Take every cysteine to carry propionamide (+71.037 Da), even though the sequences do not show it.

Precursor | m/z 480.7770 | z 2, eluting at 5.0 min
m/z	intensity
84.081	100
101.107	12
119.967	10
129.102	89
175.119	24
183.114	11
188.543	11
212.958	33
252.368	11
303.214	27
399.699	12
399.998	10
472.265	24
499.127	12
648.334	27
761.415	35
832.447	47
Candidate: KALSEEKR (prob. 0.99)
Modified residues: none | Formula: C40H73N13O14 | Mass error: -0.6 ppm | Matched intensity: 62% | Cleavages seen: 5 of 7 | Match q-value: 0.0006 | Measured neutral mass: 959.539 Da
Fragment ions: 84.081: immonium K-NH3, 101.107: a1, 175.119: y1, 183.114: b2-NH3, 303.214: y2, 472.265: p-NH3^2+, 648.334: y5, 761.415: y6, 832.447: y7

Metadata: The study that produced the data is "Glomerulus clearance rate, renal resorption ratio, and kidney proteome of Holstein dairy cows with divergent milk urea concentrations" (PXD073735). The sample originates from Bos taurus. Experimental condition: strain: German Holstein; material: kidney cortex and medulla; medium: total mixed ration, 15% crude protein. Proteins were cut into peptides with trypsin. The instrument used was Q Exactive HF.